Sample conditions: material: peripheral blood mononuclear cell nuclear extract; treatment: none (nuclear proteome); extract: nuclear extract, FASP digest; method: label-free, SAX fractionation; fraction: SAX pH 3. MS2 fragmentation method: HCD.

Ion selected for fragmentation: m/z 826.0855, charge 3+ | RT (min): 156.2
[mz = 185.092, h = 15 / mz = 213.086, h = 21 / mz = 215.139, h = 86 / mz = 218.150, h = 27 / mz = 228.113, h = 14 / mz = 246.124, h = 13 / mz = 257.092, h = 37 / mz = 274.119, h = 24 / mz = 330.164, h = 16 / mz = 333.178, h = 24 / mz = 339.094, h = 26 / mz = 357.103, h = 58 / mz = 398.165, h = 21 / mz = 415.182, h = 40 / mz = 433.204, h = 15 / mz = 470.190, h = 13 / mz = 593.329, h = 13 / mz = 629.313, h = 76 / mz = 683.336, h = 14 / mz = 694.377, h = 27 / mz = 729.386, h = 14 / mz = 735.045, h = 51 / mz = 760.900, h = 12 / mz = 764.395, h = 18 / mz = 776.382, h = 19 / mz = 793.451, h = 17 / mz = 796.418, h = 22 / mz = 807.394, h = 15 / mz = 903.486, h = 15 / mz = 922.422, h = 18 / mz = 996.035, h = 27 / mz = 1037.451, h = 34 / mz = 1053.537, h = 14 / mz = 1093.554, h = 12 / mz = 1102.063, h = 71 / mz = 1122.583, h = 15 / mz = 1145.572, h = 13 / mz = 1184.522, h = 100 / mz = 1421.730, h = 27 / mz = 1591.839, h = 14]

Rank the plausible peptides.
* WSPDGQTIAVGNKDDVVTFIDAK | 99%

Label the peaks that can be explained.
218.150 = y2, 246.124 = a2, 274.119 = b2, 333.178 = y3, 398.165 = internal PDGQ, 593.329 = y5, 694.377 = y6, 735.045 = y21^3, 760.900 = y14^2, 793.451 = y7, 796.418 = y15^2, 903.486 = y17^2, 996.035 = y19^2, 1053.537 = y20^2, 1093.554 = y21-17^2, 1102.063 = y21^2, 1122.583 = y10, 1145.572 = y22^2, 1421.730 = y13, 1591.839 = y15